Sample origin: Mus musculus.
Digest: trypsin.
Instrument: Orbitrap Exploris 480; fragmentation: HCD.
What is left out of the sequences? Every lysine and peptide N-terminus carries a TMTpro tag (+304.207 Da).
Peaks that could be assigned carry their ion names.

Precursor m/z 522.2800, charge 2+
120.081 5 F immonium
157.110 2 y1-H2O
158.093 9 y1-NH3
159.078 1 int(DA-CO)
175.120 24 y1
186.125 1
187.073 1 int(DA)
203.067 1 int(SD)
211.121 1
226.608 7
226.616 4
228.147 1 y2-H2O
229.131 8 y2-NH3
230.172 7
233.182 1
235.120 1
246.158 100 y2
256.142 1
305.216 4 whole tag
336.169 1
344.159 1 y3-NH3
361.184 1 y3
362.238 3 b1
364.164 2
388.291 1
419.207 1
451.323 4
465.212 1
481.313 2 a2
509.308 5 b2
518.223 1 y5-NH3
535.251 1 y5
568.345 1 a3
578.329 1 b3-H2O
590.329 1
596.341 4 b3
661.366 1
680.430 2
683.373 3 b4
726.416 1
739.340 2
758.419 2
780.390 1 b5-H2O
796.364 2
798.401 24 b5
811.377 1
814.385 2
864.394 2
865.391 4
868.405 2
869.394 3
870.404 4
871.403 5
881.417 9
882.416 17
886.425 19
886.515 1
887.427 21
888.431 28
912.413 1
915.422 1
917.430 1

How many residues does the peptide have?
Residues: 7.

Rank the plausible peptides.
GFSSDAR - secure, 99%

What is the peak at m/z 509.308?
For m/z 509.308, the assignment is b2: the first 2 residues (GF), charge 1+.